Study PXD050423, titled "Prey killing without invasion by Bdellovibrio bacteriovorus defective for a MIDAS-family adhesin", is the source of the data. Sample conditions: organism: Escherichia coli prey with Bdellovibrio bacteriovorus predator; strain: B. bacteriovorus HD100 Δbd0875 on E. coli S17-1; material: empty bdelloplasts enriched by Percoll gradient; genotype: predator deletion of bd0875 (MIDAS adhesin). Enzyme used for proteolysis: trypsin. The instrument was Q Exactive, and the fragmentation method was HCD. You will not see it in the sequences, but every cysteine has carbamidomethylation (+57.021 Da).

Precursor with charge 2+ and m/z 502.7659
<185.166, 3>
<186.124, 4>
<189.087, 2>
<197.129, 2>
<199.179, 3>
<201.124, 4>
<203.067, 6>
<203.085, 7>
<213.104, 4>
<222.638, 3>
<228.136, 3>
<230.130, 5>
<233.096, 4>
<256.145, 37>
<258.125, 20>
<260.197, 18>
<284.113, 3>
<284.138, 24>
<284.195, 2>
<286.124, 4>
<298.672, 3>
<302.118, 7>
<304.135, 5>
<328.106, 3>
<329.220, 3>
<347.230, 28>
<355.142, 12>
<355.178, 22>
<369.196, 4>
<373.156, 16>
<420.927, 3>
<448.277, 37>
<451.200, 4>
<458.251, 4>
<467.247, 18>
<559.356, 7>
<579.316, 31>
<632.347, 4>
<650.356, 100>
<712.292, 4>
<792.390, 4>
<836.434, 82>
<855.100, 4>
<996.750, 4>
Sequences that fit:
  APWAMTSLK, almost certain
Modified residues: none | Precursor error: +1.2 ppm | Intensity explained: 81% | Cleavages seen: 7 of 8 | Stretches of unproven order: L8-K9
Matched peaks: y6 = 650.356, y7 = 836.434, y4 = 448.277, internal PW-CO = 256.145, y5 = 579.316, y3 = 347.230, internal PW = 284.138, b3 = 355.178, internal WA = 258.125, y8^2 = 467.247, y2 = 260.197, internal AM = 203.085, internal WA-CO = 230.130, internal AMT = 304.135, internal SL = 201.124, internal MT = 233.096, y6-H2O = 632.347, internal AMT-H2O = 286.124, y3-H2O = 329.220, internal TS = 189.087